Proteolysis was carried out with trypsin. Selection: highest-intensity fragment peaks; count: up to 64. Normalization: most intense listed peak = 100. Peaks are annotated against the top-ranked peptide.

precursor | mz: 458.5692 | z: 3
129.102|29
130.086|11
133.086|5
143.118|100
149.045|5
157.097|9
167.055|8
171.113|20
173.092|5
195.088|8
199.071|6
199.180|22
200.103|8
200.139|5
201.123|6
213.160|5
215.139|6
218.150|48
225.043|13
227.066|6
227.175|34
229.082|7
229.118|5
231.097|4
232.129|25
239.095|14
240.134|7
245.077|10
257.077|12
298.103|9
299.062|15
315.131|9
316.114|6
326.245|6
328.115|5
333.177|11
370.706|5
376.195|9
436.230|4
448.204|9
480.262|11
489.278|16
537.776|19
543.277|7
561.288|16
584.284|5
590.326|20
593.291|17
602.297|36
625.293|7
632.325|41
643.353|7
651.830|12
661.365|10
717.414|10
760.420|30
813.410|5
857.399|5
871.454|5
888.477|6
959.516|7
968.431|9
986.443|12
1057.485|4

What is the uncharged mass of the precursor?
In daltons, 1372.686, from (m/z − 1.00728) × 3.

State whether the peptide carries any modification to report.
The answer is no.

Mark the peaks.
- y2, 218.15
- y3, 333.18
- y4, 448.20
- y5, 561.29
- y6, 632.33
- y7, 760.42
- y8, 888.48
- y9, 959.52
- y9²⁺, 480.26
- y10²⁺, 537.78
- y11²⁺, 602.30
- y12²⁺, 651.83
- b2, 171.11
- b8, 813.41
- y1-H2O, 129.10
- y1-NH3, 130.09
- y2-H2O, 200.14
- y2-NH3, 201.12
- y5-H2O, 543.28
- y8-NH3, 871.45
- y8-NH3²⁺, 436.23
- y11-H2O²⁺, 593.29
- a2, 143.12
- internal-AQ, 200.10
- internal-ED-H2O, 227.07
- internal-VE, 229.12
- internal-ED, 245.08
- internal-EDA-H2O, 298.10
- internal-DAQ, 315.13
- internal-EDA, 316.11

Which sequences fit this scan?
AVEDAQKALDDAK 99%

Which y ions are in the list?
y2, y3, y4, y5, y6, y7, y8, y9, y10, y11 and y12.

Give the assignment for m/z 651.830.
m/z 651.830: y12²⁺, the last 12 residues (VEDAQKALDDAK), charge 2+.

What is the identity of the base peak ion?
What appears at m/z 143.118 is a2, namely the first 2 residues (AV), charge 1+, minus CO.

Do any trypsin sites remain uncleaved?
1, C-terminal to K7.